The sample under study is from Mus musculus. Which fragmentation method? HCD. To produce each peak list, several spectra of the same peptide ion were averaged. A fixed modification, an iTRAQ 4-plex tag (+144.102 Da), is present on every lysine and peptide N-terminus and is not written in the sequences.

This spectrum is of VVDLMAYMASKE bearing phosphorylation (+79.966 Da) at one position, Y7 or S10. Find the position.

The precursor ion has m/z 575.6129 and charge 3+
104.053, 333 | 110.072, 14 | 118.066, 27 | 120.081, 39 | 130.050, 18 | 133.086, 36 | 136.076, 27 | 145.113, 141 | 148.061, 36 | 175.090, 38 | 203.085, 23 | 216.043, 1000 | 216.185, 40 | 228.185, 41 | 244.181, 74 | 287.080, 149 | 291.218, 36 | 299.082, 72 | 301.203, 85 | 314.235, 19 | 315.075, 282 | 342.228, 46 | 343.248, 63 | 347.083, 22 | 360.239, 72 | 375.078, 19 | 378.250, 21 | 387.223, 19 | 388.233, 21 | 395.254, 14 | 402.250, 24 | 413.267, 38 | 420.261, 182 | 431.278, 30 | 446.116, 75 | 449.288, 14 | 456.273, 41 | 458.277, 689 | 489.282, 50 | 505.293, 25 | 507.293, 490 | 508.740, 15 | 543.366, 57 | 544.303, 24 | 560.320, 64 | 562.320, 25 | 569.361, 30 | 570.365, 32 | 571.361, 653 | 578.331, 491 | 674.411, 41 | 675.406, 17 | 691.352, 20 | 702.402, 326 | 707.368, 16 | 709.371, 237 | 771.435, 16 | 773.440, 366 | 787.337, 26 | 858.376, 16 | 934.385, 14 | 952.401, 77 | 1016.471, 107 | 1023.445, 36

Judged by y3+ at 507.293, y4+ at 578.331 and y5+ at 709.371, the fit is to Y7 and not to S10. With the modification at Y7, the peptide reads VVDLMAY(ph)MASKE.

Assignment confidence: very strong
Ion assignments:
* 104.053 = imm M
* 130.050 = y1-H2O+
* 136.076 = imm Y
* 145.113 = tag ion
* 148.061 = y1+
* 175.090 = internal MA-CO
* 203.085 = internal MA
* 216.043 = imm Y(ph)
* 216.185 = a1+
* 244.181 = b1+
* 287.080 = internal AY(ph)-CO
* 315.075 = internal AY(ph)
* 342.228 = internal SK-H2O
* 343.248 = b2+
* 347.083 = internal Y(ph)M-CO
* 360.239 = internal SK
* 375.078 = internal Y(ph)M
* 402.250 = y2-H2O+
* 413.267 = internal ASK-H2O
* 420.261 = y2+
* 431.278 = internal ASK
* 446.116 = internal MAY(ph)
* 458.277 = b3+
* 489.282 = y3-H2O+
* 507.293 = y3+
* 543.366 = a4+
* 560.320 = y4-H2O+
* 562.320 = internal MASK
* 571.361 = b4+
* 578.331 = y4+
* 674.411 = a5+
* 675.406 = a5+ isotope
* 702.402 = b5+
* 709.371 = y5+
* 773.440 = b6+
* 934.385 = y6-H2O+
* 952.401 = y6+
* 1016.471 = b7+
* 1023.445 = y7+